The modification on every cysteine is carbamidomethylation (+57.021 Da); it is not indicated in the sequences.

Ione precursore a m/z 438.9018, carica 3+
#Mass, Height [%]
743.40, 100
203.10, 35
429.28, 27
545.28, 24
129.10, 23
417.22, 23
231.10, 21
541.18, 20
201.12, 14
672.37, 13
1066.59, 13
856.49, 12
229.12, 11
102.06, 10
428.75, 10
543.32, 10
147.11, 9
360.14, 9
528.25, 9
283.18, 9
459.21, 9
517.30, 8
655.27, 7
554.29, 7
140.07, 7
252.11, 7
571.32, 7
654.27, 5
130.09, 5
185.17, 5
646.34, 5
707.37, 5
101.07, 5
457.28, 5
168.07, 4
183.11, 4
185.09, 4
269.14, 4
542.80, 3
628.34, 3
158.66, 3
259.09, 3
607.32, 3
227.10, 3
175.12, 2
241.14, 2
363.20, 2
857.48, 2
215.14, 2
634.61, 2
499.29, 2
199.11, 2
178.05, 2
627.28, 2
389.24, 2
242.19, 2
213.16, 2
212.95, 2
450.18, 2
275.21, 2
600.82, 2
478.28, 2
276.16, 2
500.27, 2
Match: TEEVIAENPGKK (99%)
Modifications: none | Elemental formula: C56H95N15O21 | Calculated monoisotopic mass: 1313.6827 Da | Mass error: +0.7 ppm | Matched intensity: 66% | Bond coverage: 10 of 11 | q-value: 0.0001 | Species: Escherichia coli | Precursor neutral mass: 1313.684 Da | Order not shown by the fragments: P9-G10
Identified fragments: 102.06 imm(E) | 129.10 y1-18 | 130.09 y1-17 | 147.11 y1 | 185.17 int(VI-28) | 201.12 int(EV-28) | 203.10 a2 | 213.16 int(VI) | 215.14 y4(2+) | 229.12 int(EV) | 231.10 b2 | 259.09 int(EE) | 275.21 y2 | 283.18 int(PGK) | 360.14 b3 | 363.20 y7-18(2+) | 428.75 y8(2+) | 429.28 y4 | 459.21 b4 | 478.28 y9(2+) | 542.80 y10(2+) | 543.32 y5 | 554.29 b5-18 | 607.32 y11(2+) | 672.37 y6 | 743.40 y7 | 856.49 y8 | 1066.59 y10-18

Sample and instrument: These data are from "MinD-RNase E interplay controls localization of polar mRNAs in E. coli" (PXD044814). The sample was sourced from Escherichia coli. Conditions of this sample: strain: chi1488 (minicell-producing); material: minicells (cell poles); extract: anti-GFP pull-down of MS2-GFP-bound RNA, on-bead tryptic digest. Cleaved with trypsin. Measured on Q Exactive Plus. Fragments with a clear isotope pattern were recalculated as singly charged ions.